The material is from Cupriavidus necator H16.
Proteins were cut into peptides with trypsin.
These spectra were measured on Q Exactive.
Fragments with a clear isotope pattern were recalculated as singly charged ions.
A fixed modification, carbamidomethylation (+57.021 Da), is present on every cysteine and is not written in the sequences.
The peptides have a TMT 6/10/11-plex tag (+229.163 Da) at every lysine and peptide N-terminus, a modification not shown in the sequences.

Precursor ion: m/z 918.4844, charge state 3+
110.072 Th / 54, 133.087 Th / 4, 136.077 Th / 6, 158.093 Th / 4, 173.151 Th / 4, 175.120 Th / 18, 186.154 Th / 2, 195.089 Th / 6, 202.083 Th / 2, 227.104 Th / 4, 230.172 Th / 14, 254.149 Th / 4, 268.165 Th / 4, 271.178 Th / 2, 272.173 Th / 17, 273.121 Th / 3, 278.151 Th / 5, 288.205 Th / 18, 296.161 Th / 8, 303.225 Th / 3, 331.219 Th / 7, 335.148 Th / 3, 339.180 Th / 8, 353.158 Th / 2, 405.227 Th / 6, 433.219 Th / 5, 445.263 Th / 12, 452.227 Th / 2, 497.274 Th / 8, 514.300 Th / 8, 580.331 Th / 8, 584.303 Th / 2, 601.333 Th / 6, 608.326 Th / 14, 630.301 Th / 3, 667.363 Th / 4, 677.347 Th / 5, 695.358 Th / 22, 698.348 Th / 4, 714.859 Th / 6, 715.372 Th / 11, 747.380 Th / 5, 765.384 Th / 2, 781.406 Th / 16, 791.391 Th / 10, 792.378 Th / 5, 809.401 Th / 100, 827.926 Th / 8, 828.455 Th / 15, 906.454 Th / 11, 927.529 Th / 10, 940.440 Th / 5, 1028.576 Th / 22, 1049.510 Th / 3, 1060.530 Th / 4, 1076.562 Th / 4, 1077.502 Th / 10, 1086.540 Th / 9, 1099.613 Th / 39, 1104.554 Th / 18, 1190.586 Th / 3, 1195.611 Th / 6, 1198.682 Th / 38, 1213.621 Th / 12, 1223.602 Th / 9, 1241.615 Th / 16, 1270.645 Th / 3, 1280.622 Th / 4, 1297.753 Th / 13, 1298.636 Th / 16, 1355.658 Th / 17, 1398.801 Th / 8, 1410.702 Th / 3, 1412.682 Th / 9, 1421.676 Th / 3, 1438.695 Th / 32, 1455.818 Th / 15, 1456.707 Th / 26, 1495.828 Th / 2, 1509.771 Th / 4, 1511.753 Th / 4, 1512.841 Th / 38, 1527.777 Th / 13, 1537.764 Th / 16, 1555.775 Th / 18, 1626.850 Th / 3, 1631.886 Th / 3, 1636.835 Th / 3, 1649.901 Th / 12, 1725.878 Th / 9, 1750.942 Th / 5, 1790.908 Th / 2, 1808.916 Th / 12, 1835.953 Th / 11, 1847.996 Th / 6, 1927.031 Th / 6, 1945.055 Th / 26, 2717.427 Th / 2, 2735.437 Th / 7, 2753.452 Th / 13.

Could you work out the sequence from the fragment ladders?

The precursor m/z of 918.4844 at charge 3+ translates to a neutral mass of 2752.431 Da.

y ladder, starting at 19.018 for water plus a proton, read from the C-terminus:
y1 175.120: +156.102 = R
y2 288.205: +113.085 = L/I
y4 514.300: +226.095 = a gap that may be E + P (this step gives no order)
y5 601.333: +87.033 = S
y6 715.372: +114.039 = N
y7 828.455: +113.083 = L/I
y8 927.529: +99.074 = V
y9 1028.576: +101.047 = T
y10 1099.613: +71.037 = A
y11 1198.682: +99.069 = V
y12 1297.753: +99.071 = V
y13 1398.801: +101.048 = T
y14 1455.818: +57.017 = G
y15 1512.841: +57.023 = G
y16 1649.901: +137.060 = H
y17 1750.942: +101.041 = T
y18 1847.996: +97.054 = P
y19 1945.055: +97.059 = P
Subtracting the last y ion from MH+: 808.38 = a gap, not read here

Take a proton (1.007) as the start and read the b series from the N-terminus:
b1 331.219: +330.212 = T with the terminal +229.16
b2 445.263: +114.044 = N
b3 608.326: +163.063 = Y
b4 695.358: +87.032 = S
b5 809.401: +114.043 = N
b6 906.454: +97.053 = P
b8 1104.554: +198.100 = a gap that may be P + T (this step gives no order)
b9 1241.615: +137.061 = H
b10 1298.636: +57.021 = G
b11 1355.658: +57.022 = G
b12 1456.707: +101.049 = T
b13 1555.775: +99.068 = V
b15 1725.878: +170.103 = a gap that may be A + V, or G + L/I (this step gives no order)

The steps fix TNYSNPPTHGGTVVATVLNS(226.095 Da)LR, where a mass stands for residues that they leave open. Any L could be I.

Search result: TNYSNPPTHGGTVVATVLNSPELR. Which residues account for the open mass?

PE accounts for the 226.095 gap (calc. 226.095).
Calculated mass 2752.435 Da; observed 2752.431 Da.

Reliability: firm
Assigned peaks:
b_5 809.401
imm(H) 110.072
y_10 1099.613
y_15 1512.841
y_11 1198.682
b_12-18 1438.695
y_19 1945.055
b_12 1456.707
y_9 1028.576
b_4 695.358
b_8 1104.554
y_1 175.120
y_2 288.205
b_13 1555.775
b_11 1355.658
b_10 1298.636
b_9 1241.615
b_13-18 1537.764
a_5 781.406
y_7 828.455
y_14 1455.818
intact tag 230.172
b_3 608.326
precursor 2753.452
a_13 1527.777
y_12 1297.753
y_16 1649.901
a_9 1213.621
b_2 445.263
b_16-18 1808.916
b_6 906.454
y_6 715.372
y_8 927.529
b_5-18 791.391
b_9-18 1223.602
b_8-18 1086.540
b_15 1725.878
y_4-17 497.274
b_14(2+) 827.926
int PPT 296.161
y_4 514.300
y_13 1398.801
a_3 580.331
b_1 331.219
y_19-18 1927.031
int HG 195.089
y_5 601.333
imm(Y) 136.077
y_18 1847.996
b_4-18 677.347
int PPT-18 278.151
y_17 1750.942
b_5-17 792.378
int PPTH 433.219
a_8 1076.562
a_4 667.363
y_1-17 158.093
y_6-17 698.348
b_10-18 1280.622
int PE 227.104
y_16-18 1631.886
b_14-18 1636.835
a_10 1270.645
a_1 303.225
y_2-17 271.178
y_15-17 1495.828
int THGG 353.158
int SN 202.083
y_5-17 584.303